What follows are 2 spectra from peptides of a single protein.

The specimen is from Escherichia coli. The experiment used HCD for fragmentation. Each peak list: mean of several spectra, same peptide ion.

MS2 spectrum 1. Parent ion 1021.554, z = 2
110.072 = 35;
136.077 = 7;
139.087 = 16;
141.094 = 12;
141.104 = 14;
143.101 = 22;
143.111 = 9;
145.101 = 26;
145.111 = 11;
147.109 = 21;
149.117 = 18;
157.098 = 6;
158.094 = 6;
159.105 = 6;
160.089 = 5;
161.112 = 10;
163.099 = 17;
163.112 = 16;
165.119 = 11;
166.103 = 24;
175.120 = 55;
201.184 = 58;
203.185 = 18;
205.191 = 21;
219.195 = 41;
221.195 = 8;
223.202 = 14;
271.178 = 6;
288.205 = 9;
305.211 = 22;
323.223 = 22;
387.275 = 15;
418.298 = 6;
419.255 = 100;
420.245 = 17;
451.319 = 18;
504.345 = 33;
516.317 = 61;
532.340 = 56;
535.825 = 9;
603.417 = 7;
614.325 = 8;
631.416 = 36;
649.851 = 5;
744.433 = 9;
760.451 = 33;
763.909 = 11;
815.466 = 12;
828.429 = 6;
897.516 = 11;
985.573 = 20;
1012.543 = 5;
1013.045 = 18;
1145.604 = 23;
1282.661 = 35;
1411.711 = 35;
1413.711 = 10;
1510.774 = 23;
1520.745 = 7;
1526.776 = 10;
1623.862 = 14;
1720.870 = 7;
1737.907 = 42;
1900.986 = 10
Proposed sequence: [iTRAQ8plex]-NLVEHC[Carbamidomethyl]GIALDEVLR
Conf.: high, 99%
Marked peaks:
mz,ion
110.072,imm(H)
158.094,y1-NH3
175.120,y1
271.178,y2-NH3
288.205,y2
305.211,tag ion
387.275,y3
419.255,b1
504.345,a2
516.317,y4
532.340,b2
603.417,a3
614.325,b8 2+
631.416,b3
649.851,b9 2+
744.433,y6
760.451,b4
763.909,b11 2+
815.466,y7
828.429,b12 2+
897.516,b5
985.573,y9
1012.543,precursor-H2O 2+
1013.045,precursor-NH3 2+
1145.604,y10
1282.661,y11
1411.711,y12
1510.774,y13
1526.776,b11
1623.862,y14
1737.907,b13-NH3

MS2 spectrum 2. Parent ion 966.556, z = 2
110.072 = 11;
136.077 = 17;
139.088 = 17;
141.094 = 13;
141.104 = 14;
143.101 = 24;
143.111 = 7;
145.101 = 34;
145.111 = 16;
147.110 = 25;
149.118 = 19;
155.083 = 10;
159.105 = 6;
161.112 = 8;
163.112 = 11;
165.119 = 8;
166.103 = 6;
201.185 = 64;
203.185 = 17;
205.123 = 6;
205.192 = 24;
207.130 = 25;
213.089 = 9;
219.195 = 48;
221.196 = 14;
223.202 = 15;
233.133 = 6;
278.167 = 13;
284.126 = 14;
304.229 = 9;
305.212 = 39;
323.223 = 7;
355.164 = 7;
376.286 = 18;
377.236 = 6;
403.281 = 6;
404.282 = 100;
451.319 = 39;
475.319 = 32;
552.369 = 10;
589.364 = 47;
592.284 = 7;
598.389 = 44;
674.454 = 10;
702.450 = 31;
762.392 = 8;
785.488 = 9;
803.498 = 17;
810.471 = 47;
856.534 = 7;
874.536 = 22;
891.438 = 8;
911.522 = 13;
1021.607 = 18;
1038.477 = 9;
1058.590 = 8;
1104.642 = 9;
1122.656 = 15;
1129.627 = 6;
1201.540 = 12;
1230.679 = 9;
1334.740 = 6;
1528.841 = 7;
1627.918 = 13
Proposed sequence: [iTRAQ8plex]-VANLTAFTPDFK[iTRAQ8plex]
Conf.: high, 99%
Marked peaks:
mz,ion
213.089,PD internal
305.212,tag ion
376.286,a1
404.282,b1
451.319,y1
475.319,b2
589.364,b3
598.389,y2
674.454,a4
702.450,b4
785.488,b5-H2O
803.498,b5
810.471,y4
856.534,b6-H2O
874.536,b6
911.522,y5
1021.607,b7
1058.590,y6
1104.642,b8-H2O
1122.656,b8
1129.627,y7
1230.679,y8
1334.740,b10
1528.841,y11

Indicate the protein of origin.
N-acetylglucosamine-6-phosphate deacetylase (nagA, P0AF18).

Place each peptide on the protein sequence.
NLVEHCGIALDEVLR (319-333), VANLTAFTPDFK (357-368).

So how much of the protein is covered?
They cover 27 of 382 residues (7%).